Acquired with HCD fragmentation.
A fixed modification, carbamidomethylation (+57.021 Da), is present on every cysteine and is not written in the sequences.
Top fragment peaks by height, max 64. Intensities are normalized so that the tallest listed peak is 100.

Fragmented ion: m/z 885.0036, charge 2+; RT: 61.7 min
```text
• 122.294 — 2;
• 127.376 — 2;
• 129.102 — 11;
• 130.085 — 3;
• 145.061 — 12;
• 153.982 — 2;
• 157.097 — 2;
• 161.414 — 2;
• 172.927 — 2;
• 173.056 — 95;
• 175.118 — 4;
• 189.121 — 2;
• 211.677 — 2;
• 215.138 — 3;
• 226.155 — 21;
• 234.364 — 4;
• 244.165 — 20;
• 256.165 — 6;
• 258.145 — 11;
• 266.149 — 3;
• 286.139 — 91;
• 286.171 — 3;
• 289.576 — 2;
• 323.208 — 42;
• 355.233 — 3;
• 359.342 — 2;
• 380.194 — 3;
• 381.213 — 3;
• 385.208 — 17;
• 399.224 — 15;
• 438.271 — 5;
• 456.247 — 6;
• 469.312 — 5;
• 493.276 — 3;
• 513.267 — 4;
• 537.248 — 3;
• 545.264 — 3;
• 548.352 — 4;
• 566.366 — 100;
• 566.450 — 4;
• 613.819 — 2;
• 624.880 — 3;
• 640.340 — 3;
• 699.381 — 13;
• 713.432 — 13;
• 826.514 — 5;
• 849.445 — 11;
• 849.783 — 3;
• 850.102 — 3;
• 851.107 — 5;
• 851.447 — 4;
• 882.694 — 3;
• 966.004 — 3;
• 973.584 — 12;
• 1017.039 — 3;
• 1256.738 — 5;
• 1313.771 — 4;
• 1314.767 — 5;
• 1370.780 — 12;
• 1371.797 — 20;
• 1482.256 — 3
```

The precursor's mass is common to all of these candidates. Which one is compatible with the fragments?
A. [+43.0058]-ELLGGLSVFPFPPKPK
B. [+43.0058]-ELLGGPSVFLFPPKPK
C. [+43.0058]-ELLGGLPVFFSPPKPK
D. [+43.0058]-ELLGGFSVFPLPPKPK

B ([+43.0058]-ELLGGPSVFLFPPKPK).

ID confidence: 99%
Assigned peaks:
- 129.102: y1-H2O
- 130.085: y1-NH3
- 145.061: a1
- 173.056: b1
- 226.155: y2-H2O
- 244.165: y2
- 258.145: a2
- 286.139: b2
- 323.208: int. PPK
- 355.233: y3-NH3
- 381.213: b3-H2O
- 399.224: b3
- 456.247: b4
- 469.312: y4
- 513.267: b5
- 566.366: y5
- 713.432: y6
- 826.514: y7
- 973.584: y8
- 1256.738: y11
- 1313.771: y12
- 1314.767: y12+i
- 1370.780: y13